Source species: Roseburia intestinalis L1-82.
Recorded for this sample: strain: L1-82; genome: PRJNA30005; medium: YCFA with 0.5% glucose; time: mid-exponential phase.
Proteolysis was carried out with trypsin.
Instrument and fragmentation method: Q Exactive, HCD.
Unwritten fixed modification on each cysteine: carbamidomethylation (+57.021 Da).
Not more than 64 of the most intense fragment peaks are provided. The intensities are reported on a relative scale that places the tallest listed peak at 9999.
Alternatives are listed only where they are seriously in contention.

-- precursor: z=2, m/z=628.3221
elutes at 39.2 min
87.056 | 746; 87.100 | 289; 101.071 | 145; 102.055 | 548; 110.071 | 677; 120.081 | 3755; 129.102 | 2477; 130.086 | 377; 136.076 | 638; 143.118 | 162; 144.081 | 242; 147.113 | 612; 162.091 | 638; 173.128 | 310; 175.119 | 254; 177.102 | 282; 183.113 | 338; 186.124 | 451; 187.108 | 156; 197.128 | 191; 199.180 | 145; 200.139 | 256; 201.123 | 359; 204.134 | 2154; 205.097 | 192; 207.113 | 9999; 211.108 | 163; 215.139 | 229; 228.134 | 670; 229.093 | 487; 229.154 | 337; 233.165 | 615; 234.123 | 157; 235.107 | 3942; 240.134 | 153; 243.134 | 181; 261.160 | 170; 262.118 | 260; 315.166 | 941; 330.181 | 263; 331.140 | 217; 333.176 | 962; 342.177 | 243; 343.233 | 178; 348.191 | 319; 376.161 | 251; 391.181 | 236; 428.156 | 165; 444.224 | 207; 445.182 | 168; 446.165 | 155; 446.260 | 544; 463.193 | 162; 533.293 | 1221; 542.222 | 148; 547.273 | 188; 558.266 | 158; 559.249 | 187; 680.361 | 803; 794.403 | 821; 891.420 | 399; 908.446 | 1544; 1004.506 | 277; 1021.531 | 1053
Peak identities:
y1 147.113
y2 204.134
y3 333.176
y4 446.260
y5 533.293
y6 680.361
y7 794.403
y8 908.446
y9 1021.531
b2 235.107
b3 348.191
y1-H2O 129.102
y1-NH3 130.086
y2-H2O 186.124
y2-NH3 187.108
y3-H2O 315.166
y8-NH3 891.420
y9-NH3 1004.506
b3-H2O 330.181
b4-H2O 444.224
b5-H2O 558.266
b5-NH3 559.249
a2 207.113
internal-SL-CO 173.128
internal-SL-H2O 183.113
internal-LN-CO 200.139
internal-SL 201.123
internal-LE-CO 215.139
internal-LN 228.134
internal-NN 229.093
internal-FL-CO 233.165
internal-NF-CO 234.123
internal-LE 243.134
internal-FL 261.160
internal-NF 262.118
internal-LNN 342.177
internal-NNF 376.161
internal-NNFS 463.193
immonium N 87.056
immonium E 102.055
immonium F 120.081
Sequences that fit:
- SFLNNFSLEGK (very high)
Molecular formula: C57H86N14O18
Error: +4.1 ppm
Explained intensity: 87%
Cleavages seen: 9 of 10
Protein: Gluconate 5-dehydrogenase (gno, C7G7L0)
Position in protein: 2-12
Order not shown by the fragments: S1-F2